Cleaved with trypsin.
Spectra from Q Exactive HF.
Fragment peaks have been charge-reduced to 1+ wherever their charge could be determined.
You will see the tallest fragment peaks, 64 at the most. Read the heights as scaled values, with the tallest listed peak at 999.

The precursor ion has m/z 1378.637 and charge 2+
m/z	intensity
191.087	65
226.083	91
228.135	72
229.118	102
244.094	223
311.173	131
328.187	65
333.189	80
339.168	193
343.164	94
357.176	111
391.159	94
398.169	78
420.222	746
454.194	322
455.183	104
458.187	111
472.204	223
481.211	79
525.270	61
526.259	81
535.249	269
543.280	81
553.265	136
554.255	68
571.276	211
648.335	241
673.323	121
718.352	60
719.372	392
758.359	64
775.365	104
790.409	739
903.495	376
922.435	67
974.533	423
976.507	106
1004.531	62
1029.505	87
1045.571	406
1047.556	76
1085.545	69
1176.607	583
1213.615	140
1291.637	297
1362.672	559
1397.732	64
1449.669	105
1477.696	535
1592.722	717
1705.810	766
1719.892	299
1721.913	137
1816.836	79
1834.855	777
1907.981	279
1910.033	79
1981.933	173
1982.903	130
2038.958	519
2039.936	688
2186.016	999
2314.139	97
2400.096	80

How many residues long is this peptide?
The peptide has 26 residues.

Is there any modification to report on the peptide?
Nope.

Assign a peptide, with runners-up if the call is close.
ENIDVFGFELDDADMAAIAALDSGTR (almost certain, 99%)

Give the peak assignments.
2186.016 y21 | 1834.855 y18 | 1705.810 y17 | 420.222 y4 | 790.409 y8 | 1592.722 y16 | 1176.607 y12 | 1362.672 y14 | 1477.696 y15 | 2038.958 y20 | 974.533 y10 | 1045.571 y11 | 719.372 y7 | 903.495 y9 | 454.194 b4-H2O | 1291.637 y13 | 535.249 y5 | 648.335 y6 | 472.204 b4 | 244.094 b2 | 571.276 b5 | 339.168 b3-H2O | 1981.933 y19 | 553.265 b5-H2O | 673.323 y14-NH3++ | 357.176 b3 | 775.365 b7 | 455.183 b4-NH3 | 229.118 internal ID | 343.164 internal NID | 226.083 b2-H2O | 543.280 a5 | 2400.096 y23 | 333.189 y3 | 1816.836 y18-H2O | 481.211 internal FGFE | 228.135 internal NI | 922.435 b8 | 328.187 internal IDV